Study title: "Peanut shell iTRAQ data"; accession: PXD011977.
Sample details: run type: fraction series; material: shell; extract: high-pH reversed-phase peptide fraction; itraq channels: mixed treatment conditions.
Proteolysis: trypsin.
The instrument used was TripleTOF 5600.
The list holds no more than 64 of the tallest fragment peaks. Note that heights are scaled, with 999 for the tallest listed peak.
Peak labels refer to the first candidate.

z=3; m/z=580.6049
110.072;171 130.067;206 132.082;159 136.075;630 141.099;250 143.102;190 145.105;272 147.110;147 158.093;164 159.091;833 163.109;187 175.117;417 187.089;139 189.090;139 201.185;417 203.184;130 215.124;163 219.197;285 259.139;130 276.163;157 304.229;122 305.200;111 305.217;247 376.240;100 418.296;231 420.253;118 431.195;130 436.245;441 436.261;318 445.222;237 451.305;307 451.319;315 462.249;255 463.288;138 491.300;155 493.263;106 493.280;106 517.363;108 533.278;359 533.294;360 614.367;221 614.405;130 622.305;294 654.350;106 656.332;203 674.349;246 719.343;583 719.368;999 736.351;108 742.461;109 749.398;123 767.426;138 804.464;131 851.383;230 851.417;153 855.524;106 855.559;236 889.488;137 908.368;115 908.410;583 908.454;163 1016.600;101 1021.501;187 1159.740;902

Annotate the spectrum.
- 175.117: y1
- 276.163: y2
- 462.249: y3
- 533.278: y4
- 719.368: y5
- 436.261: b1
- 493.280: b2
- 622.305: b3
- 736.351: b4
- 851.383: b5
- 908.410: b6
- 1021.501: b7
- 158.093: y1-17
- 259.139: y2-17
- 445.222: y3-17
- 719.343: b4-17
- 159.091: W immonium

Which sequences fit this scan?
(itraq8)-MGENDGIWAWTR, probability 99%

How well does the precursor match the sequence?
The calculated m/z equals 580.6207; accordingly, the error equals -27.3 ppm.

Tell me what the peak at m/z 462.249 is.
At m/z 462.249: y3, corresponding to the last 3 residues (WTR), charge 1+.

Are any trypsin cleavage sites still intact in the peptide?
Count: 0.